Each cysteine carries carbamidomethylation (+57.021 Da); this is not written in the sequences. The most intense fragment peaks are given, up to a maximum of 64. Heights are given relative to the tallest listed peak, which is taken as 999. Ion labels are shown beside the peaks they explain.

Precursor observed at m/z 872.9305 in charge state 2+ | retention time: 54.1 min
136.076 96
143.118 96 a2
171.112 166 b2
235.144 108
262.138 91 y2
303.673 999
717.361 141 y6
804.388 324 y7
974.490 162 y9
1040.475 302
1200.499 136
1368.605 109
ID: VAVSDNGQGISPNMIDK
Estimated confidence: 90%
Not ruled out: nothing close
Formula: C72H121N21O27S | Monoisotopic mass: 1743.8461 Da | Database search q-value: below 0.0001 | Protein match: Sensor protein LytS (lytS, Q8DVB6) | Organism: Streptococcus mutans | Neutral mass: 1743.846 Da | Stretches of unproven order: V1-A2, V3-Q8, G9-I10, P12-I15, D16-K17

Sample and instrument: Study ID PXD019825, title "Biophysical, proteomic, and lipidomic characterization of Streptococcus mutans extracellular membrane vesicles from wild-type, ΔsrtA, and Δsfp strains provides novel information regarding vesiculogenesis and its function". The sample is from Streptococcus mutans serotype C. Sample conditions: material: cytoplasmic membrane; medium: Terleckyj defined medium; genotype: wild type. Proteins were subjected to digestion with trypsin. Which instrument? Q Exactive HF.